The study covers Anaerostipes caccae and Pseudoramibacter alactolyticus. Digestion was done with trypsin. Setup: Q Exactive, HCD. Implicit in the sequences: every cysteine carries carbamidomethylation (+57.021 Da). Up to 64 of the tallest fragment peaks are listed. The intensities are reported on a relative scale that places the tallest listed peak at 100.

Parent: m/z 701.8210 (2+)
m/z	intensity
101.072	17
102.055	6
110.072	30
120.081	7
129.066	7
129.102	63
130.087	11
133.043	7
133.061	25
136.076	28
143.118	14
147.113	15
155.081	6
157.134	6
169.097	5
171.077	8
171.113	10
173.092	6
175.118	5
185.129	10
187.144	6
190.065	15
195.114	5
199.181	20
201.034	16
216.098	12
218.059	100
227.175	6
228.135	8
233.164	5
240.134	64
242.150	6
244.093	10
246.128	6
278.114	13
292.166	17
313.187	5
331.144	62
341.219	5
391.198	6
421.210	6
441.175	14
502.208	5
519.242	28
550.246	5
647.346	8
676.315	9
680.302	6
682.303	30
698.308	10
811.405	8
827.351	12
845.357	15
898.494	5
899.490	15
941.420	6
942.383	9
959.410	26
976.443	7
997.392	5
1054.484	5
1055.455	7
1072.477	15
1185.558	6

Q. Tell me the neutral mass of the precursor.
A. It comes to 1401.627 Da, via (m/z − 1.00728) × 2.

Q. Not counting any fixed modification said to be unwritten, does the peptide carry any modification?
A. None to report.

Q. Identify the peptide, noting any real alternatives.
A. GCLINYYKEEN [99%]

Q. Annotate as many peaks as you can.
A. immonium E 102.055, immonium C(cam) 133.043, y1 133.061, immonium Y 136.076, a2 190.065, int(LI-CO) 199.181, b2 218.059, int(LI) 227.175, int(IN) 228.135, y2-H2O 244.093, int(NY) 278.114, int(YK) 292.166, b3 331.144, int(LIN) 341.219, int(INY) 391.198, int(YKE) 421.210, int(NYY) 441.175, y4-NH3 502.208, y4 519.242, y5 682.303, y6-H2O 827.351, y7-NH3 942.383, y7 959.410, y8-H2O 1054.484

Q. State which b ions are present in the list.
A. b2 and b3.

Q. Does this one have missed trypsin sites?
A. The sequence shows 1: after K8.

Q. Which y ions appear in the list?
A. y1, y4, y5 and y7.